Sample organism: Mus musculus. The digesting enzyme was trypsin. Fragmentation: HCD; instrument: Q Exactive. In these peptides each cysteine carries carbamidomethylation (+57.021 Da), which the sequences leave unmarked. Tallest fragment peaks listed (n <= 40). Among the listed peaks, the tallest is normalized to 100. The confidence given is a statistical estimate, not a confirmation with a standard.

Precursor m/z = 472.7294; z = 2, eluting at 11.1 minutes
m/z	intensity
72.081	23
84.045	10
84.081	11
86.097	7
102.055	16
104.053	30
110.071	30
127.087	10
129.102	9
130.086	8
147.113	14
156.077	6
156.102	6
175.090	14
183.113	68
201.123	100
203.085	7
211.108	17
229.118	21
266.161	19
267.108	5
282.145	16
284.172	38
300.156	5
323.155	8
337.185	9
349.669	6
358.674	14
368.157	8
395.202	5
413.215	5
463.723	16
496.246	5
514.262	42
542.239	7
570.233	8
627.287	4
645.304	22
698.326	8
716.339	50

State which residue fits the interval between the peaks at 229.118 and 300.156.
The match is alanine (A): gap 71.038, residue mass 71.037.

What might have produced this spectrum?
EVAMTEHK [almost certain, 99%]

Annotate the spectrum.
147.113 (y1), 284.172 (y2), 413.215 (y3), 514.262 (y4), 645.304 (y5), 323.155 (y5 2+), 716.339 (y6), 358.674 (y6 2+), 229.118 (b2), 300.156 (b3), 129.102 (y1-H2O), 130.086 (y1-NH3), 266.161 (y2-H2O), 395.202 (y3-H2O), 627.287 (y5-H2O), 698.326 (y6-H2O), 349.669 (y6-H2O 2+), 211.108 (b2-H2O), 282.145 (b3-H2O), 102.055 (a1), 201.123 (a2), 463.723 (precursor-H2O 2+), 175.090 (internal-AM-CO), 203.085 (internal-AM), 267.108 (internal-EH), 368.157 (internal-TEH), 72.081 (immonium V), 84.045 (immonium E-H2O), 84.081 (immonium K-NH3), 104.053 (immonium M), 110.071 (immonium H)

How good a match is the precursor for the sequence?
m/z calculated: 472.7289. Resulting error: +1.0 ppm.

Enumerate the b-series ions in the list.
b2 and b3.

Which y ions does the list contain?
y1, y2, y3, y4, y5 and y6.